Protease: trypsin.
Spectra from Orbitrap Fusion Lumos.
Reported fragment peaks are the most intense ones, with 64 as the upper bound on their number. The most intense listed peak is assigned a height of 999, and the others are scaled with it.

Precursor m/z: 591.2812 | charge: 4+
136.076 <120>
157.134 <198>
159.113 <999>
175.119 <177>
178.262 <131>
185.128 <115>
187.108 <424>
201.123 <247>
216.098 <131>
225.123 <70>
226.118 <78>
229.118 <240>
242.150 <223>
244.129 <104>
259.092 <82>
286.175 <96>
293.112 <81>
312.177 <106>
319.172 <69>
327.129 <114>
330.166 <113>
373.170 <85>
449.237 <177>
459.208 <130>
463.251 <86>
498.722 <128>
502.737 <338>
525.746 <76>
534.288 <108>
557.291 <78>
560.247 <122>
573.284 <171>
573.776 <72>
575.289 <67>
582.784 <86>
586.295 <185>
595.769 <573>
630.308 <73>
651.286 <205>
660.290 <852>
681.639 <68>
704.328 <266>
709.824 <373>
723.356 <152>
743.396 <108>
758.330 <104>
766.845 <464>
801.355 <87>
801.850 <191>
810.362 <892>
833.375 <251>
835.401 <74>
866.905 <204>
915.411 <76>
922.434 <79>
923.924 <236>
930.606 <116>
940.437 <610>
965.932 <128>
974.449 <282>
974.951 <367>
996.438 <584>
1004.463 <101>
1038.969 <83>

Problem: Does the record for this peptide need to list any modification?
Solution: No reportable modification.

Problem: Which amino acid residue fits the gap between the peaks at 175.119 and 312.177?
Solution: Observed 137.058, residue mass 137.059, matched to histidine (H).

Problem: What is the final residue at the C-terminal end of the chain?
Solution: Arginine, i.e. R.

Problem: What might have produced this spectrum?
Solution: {"SVVETNLSNVEADSGHHHHHR": "very high"}

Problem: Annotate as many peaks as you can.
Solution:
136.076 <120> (none)
157.134 <198> (none)
159.113 <999> (a2)
175.119 <177> (y1)
178.262 <131> (none)
185.128 <115> (none)
187.108 <424> (b2)
201.123 <247> (internal LS)
216.098 <131> (internal TN)
225.123 <70> (y3 2+)
226.118 <78> (none)
229.118 <240> (internal VE)
242.150 <223> (none)
244.129 <104> (none)
259.092 <82> (none)
286.175 <96> (b3)
293.112 <81> (none)
312.177 <106> (y2)
319.172 <69> (none)
327.129 <114> (none)
330.166 <113> (internal VET)
373.170 <85> (none)
449.237 <177> (y3)
459.208 <130> (none)
463.251 <86> (none)
498.722 <128> (none)
502.737 <338> (y8 2+)
525.746 <76> (none)
534.288 <108> (none)
557.291 <78> (none)
560.247 <122> (y9 2+)
573.284 <171> (none)
573.776 <72> (none)
575.289 <67> (none)
582.784 <86> (none)
586.295 <185> (y4)
595.769 <573> (y10 2+)
630.308 <73> (b6)
651.286 <205> (y11-H2O 2+)
660.290 <852> (y11 2+)
681.639 <68> (none)
704.328 <266> (none)
709.824 <373> (y12 2+)
723.356 <152> (y5)
743.396 <108> (b7)
758.330 <104> (y13-NH3 2+)
766.845 <464> (y13 2+)
801.355 <87> (y14-H2O 2+)
801.850 <191> (y14-NH3 2+)
810.362 <892> (y14 2+)
833.375 <251> (none)
835.401 <74> (none)
866.905 <204> (y15 2+)
915.411 <76> (y16-NH3 2+)
922.434 <79> (none)
923.924 <236> (y16 2+)
930.606 <116> (none)
940.437 <610> (none)
965.932 <128> (y17-NH3 2+)
974.449 <282> (y17 2+)
974.951 <367> (y17 2+ 13C)
996.438 <584> (none)
1004.463 <101> (y8)
1038.969 <83> (y18 2+)

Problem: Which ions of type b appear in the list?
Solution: b2, b3, b6 and b7.